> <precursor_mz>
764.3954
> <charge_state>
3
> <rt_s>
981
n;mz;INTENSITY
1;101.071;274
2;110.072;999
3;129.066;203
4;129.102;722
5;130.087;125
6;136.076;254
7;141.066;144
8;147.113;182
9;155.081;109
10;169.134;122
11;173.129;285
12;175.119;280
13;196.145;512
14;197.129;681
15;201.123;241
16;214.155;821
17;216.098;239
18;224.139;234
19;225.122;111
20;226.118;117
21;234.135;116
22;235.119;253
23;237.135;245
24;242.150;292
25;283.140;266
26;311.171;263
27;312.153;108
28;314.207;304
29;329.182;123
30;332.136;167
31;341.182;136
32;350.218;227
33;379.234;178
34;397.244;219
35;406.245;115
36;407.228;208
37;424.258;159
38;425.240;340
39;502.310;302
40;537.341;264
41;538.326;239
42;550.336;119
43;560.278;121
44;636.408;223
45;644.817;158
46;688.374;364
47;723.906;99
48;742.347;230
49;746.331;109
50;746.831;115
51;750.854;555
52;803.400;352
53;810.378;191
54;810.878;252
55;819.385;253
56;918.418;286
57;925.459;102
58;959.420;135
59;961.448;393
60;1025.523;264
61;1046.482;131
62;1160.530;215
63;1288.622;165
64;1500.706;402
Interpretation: QLSILVHPDKNQDDADRAQK, confident, 99%
Mods: none | Formula: C96H159N31O34 | Share of listed intensity explained: 69% | Bonds covered: 13 of 19 | Protein match: DnaJ homolog subfamily C member 8 (DNAJC8, O75937) | Protein's organism: Homo sapiens
Ion assignments: Imm-H at 110.072, a2 at 214.155, y1-H2O at 129.102, y13 2+ at 750.854, y13 at 1500.706, y6 at 688.374, y7 at 803.400, b4-NH3 at 425.240, internal-LSI at 314.207, y4 at 502.310, b2 at 242.150, y8 at 918.418, internal-LS-CO at 173.129, a1 at 101.071, b5-H2O at 537.341, y18 2+ at 1025.523, b3-H2O at 311.171, y14 2+ at 819.385, internal-HP at 235.119, y14-NH3 2+ at 810.878, internal-VH at 237.135, internal-LS at 201.123, b5-NH3 at 538.326, b2-H2O at 224.139, y13-NH3 2+ at 742.347, internal-LVH at 350.218, b6-H2O at 636.408, y10 at 1160.530, y14-H2O 2+ at 810.378, y1 at 147.113, y11 at 1288.622, b4-H2O at 424.258, y11 2+ at 644.817, internal-PDK at 341.182, y9 at 1046.482, y1-NH3 at 130.087, b3 at 329.182, b2-NH3 at 225.122, b3-NH3 at 312.153, y16 2+ at 925.459

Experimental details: Organism of origin: Homo sapiens. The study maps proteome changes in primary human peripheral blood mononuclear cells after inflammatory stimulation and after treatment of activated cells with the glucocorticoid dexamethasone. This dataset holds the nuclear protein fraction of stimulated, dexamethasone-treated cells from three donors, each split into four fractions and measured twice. Sample details: material: peripheral blood mononuclear cells; treatment: inflammatory stimulation plus dexamethasone; extract: nuclear proteins; method: Q Exactive LC-MS/MS. The digesting enzyme was trypsin. Fragmentation | HCD.